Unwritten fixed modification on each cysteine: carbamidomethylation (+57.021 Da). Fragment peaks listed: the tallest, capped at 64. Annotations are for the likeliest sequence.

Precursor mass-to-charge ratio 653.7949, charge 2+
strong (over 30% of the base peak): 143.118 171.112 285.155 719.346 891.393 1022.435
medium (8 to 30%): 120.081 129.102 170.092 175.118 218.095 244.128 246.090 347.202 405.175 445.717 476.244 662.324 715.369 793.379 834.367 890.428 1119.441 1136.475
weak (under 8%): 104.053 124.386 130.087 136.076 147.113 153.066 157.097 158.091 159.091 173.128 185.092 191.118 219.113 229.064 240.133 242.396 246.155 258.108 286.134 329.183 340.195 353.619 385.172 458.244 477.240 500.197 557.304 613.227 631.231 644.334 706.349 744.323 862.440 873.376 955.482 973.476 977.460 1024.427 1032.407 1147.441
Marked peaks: {"y1": 175.12, "y2": 246.16, "y3": 347.20, "y4": 476.24, "y5": 662.32, "y6": 719.35, "y7": 834.37, "y8": 891.39, "y9": 1022.44, "y10": 1136.48, "b2": 171.11, "b3": 285.16, "y1-NH3": 158.09, "y8-H2O": 873.38, "y10-NH3": 1119.44, "a2": 143.12, "internal-NM-CO": 218.10, "internal-NM": 246.09, "imm M": 104.05, "imm W": 159.09}
Call: GINMGDGWETAR
Confidence: near certain, 99%
Alternatives: none close
Modified residues: none | Chemical formula: C54H83N17O19S | Mass error: -1.5 ppm | Cleavages seen: 10 of 11 | Neutral mass: 1305.575 Da | Order not fixed by the main ion series: G1-I2

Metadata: The proteins underwent trypsin digestion. Instrument = Q Exactive.